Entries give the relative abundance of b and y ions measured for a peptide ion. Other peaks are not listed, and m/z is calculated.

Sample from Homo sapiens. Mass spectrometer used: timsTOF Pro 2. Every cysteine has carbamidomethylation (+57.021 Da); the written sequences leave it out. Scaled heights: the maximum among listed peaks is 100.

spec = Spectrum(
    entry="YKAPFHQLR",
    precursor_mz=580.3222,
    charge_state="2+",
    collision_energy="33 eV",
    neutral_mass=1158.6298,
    mzs=[996.574, 985.525, 868.479, 797.442, 700.389, 553.320, 363.203, 288.203],
    intensities=[36, 42, 49, 100, 17, 41, 41, 5],
    ann=["y8+", "b8+", "y7+", "y6+", "y5+", "y4+", "b3+", "y2+"]
)

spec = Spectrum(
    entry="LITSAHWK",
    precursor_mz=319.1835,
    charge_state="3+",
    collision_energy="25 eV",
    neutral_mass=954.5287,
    mzs=[729.368, 628.320, 541.288, 470.251, 405.219, 333.192, 235.629],
    intensities=[61, 99, 74, 100, 78, 78, 81],
    ann=["y6+", "y5+", "y4+", "y3+", "b7++", "y2+", "y3++"]
)

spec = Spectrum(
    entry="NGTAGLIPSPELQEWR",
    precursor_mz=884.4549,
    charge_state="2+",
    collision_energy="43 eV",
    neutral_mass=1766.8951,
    mzs=[1424.753, 1367.732, 1254.648, 1141.564, 1044.511, 957.479, 731.383, 618.299, 490.241, 361.198],
    intensities=[23, 13, 33, 100, 64, 50, 46, 54, 29, 71],
    ann=["y12+", "y11+", "y10+", "y9+", "y8+", "y7+", "y5+", "y4+", "y3+", "y2+"]
)

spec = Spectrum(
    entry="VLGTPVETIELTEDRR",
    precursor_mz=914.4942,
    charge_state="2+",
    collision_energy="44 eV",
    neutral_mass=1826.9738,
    mzs=[1615.829, 1261.638, 1132.596, 575.290, 446.247, 371.229, 331.220],
    intensities=[34, 41, 48, 52, 36, 68, 100],
    ann=["y14+", "y10+", "y9+", "y4+", "y3+", "b4+", "y2+"]
)

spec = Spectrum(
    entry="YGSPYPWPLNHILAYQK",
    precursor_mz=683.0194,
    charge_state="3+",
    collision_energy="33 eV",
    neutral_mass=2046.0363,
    mzs=[1479.811, 1196.679, 1175.552, 942.494, 913.983, 870.467, 851.372, 821.941, 740.409, 735.440, 691.883, 665.293, 622.356, 598.843, 568.240, 509.272, 493.775, 438.235, 405.177, 308.124, 221.092],
    intensities=[35, 18, 27, 55, 43, 92, 22, 65, 100, 7, 92, 36, 43, 64, 45, 35, 62, 43, 51, 48, 35],
    ann=["y12+", "y10+", "b10+", "y16++", "y15++", "y14++", "b7+", "y13++", "y12++", "y6+", "y11++", "b6+", "y5+", "y10++", "b5+", "y4+", "y8++", "y3+", "b4+", "b3+", "b2+"]
)

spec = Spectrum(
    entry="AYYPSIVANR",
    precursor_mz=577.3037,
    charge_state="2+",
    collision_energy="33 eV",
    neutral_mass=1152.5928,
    mzs=[1082.563, 919.500, 756.436, 659.383, 572.352, 459.267, 398.171],
    intensities=[6, 38, 100, 78, 56, 35, 51],
    ann=["y9+", "y8+", "y7+", "y6+", "y5+", "y4+", "b3+"]
)

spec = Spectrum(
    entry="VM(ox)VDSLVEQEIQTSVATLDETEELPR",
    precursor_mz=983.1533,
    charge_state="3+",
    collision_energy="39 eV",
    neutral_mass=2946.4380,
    mzs=[1575.757, 1372.695, 1301.640, 1273.627, 1202.590, 1200.611, 1144.069, 1101.542, 988.458, 873.431, 744.389, 643.341, 637.317, 514.298, 385.256, 346.180, 272.172],
    intensities=[70, 8, 41, 14, 25, 52, 48, 23, 32, 10, 43, 36, 36, 55, 100, 5, 53],
    ann=["b14+", "y12+", "y23++", "y11+", "y10+", "y21++", "y20++", "y9+", "y8+", "y7+", "y6+", "y5+", "y11++", "y4+", "y3+", "b3+", "y2+"]
)

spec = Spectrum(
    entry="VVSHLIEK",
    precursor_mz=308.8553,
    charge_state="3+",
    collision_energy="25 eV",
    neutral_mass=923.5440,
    mzs=[726.414, 639.382, 502.324, 389.239, 276.155],
    intensities=[64, 55, 60, 100, 34],
    ann=["y6+", "y5+", "y4+", "y3+", "y2+"]
)